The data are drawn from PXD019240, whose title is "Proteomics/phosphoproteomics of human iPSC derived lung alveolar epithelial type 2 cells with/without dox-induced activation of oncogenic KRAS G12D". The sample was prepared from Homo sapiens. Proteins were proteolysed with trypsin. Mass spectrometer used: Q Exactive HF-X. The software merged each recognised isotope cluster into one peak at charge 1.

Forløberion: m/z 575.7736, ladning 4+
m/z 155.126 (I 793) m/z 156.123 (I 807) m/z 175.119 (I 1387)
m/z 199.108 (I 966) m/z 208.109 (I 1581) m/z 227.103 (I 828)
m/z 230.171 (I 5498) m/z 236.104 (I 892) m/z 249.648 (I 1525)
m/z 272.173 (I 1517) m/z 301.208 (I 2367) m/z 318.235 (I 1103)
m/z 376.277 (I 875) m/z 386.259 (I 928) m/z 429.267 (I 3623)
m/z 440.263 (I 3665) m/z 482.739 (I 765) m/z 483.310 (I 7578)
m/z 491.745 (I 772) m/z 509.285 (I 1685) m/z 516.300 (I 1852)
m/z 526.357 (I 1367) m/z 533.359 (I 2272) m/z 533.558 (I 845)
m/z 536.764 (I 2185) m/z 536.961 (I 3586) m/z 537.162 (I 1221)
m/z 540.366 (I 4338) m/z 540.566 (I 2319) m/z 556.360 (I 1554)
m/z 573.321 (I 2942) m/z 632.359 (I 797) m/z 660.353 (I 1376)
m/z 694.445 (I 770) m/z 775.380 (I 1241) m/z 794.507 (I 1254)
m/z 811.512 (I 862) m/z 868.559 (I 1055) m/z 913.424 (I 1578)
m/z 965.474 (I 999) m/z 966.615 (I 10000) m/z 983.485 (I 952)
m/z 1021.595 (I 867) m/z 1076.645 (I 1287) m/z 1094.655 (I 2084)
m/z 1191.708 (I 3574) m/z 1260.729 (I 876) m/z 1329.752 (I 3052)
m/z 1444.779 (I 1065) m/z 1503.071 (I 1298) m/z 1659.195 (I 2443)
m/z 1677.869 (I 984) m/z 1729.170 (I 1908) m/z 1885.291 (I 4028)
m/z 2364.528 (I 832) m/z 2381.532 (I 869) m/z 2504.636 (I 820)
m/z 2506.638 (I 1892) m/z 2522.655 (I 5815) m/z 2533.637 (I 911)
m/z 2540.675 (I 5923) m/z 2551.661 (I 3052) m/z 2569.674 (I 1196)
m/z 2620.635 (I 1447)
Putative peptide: (+229.16)-AQSGSDS(+79.97)S(+79.97)PEPK(+229.16)APAPR [firm]
Mods: a TMT 6/10/11-plex tag on the N-terminus, phosphorylation on S7, phosphorylation on S8 and a TMT 6/10/11-plex tag on K12; Molecular formula: C85[13C]8H154N24[15N]2O37P2; Share of listed intensity explained: 34%; Cleavages seen: 13 of 16; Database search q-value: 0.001; Taxon: Homo sapiens; Precursor neutral mass: 2299.065 Da; Order not shown by the fragments: K12-A13, P14-A15
Marked peaks: y1 (175.119); whole tag (230.171); y2 (272.173); b1 (301.208); b2 (429.267); y4 (440.263); y7^2 (483.310); b3 (516.300); PK(+229.16)A internal (526.357); b4 (573.321); a5 (632.359); b5 (660.353); PK(+229.16)APA internal (694.445); b6 (775.380); y6 (868.559); y8-H2O (1076.645); y8 (1094.655); y9 (1191.708); y10-H3PO4 (1260.729)